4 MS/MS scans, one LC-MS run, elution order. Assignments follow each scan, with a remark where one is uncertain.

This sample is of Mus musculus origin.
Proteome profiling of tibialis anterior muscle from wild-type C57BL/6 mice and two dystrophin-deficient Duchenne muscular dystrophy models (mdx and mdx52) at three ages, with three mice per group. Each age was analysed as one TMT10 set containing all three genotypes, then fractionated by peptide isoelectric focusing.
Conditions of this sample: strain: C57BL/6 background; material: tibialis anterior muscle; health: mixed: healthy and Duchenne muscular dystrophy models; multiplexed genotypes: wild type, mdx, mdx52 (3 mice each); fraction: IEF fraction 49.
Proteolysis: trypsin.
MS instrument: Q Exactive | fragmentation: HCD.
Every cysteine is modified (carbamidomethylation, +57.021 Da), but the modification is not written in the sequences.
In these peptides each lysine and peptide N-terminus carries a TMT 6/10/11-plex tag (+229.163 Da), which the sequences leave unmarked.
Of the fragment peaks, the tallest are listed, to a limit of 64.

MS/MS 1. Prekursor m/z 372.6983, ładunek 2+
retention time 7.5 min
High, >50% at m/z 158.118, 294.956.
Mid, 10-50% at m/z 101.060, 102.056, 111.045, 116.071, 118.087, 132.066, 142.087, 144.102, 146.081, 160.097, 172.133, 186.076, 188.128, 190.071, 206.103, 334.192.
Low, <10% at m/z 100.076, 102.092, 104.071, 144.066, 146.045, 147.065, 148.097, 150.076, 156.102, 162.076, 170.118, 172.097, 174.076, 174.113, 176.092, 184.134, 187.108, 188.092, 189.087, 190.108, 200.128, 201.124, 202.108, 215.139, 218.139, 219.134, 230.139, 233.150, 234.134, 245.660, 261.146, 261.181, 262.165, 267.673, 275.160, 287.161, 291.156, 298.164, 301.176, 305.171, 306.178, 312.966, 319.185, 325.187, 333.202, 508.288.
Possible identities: no reliable match
Neutral mass: 743.382 Da

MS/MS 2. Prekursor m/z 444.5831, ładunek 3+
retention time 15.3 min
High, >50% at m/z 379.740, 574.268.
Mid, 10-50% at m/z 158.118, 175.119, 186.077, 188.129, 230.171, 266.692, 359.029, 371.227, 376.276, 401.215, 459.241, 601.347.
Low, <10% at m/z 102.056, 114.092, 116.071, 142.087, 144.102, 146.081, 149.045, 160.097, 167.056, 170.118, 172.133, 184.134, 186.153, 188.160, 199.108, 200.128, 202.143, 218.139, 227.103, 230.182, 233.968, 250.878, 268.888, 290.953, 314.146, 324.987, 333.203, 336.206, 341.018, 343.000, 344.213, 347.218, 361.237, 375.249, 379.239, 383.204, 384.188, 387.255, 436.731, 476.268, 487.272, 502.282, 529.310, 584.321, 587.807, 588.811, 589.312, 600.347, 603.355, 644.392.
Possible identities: {"NDDPERK": 0.50, "something else": 0.50}
Neutral mass: 1330.727 Da
Peak assignments: 376.276 is y1+ +K | 266.692 is y2++ +R | 379.740 is y4++ +PE | 344.213 is b1+ +N | 459.241 is b2+ +D | 574.268 is b3+ +D | 644.392 is y3-NH3+ | 371.227 is y4-NH3++ | 383.204 is int(PER) | 102.056 is immonium E | 230.171 is intact tag

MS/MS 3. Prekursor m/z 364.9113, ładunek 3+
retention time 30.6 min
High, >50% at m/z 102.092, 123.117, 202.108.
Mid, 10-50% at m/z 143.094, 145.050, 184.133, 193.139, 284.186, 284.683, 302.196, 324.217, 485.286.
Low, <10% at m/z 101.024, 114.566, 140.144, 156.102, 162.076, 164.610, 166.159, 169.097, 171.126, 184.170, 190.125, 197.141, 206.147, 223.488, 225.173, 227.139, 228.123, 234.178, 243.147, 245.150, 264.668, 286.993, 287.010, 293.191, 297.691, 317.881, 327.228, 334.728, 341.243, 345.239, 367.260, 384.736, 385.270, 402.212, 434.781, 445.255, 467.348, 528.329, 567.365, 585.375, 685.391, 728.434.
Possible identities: unidentified
Neutral mass: 1091.712 Da

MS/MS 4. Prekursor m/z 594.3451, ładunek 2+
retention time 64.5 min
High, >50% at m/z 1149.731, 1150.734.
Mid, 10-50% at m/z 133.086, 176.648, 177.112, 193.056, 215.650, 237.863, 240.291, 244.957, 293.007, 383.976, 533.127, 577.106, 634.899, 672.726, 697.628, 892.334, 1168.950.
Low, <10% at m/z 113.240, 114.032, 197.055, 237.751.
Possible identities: unknown
Neutral mass: 1186.676 Da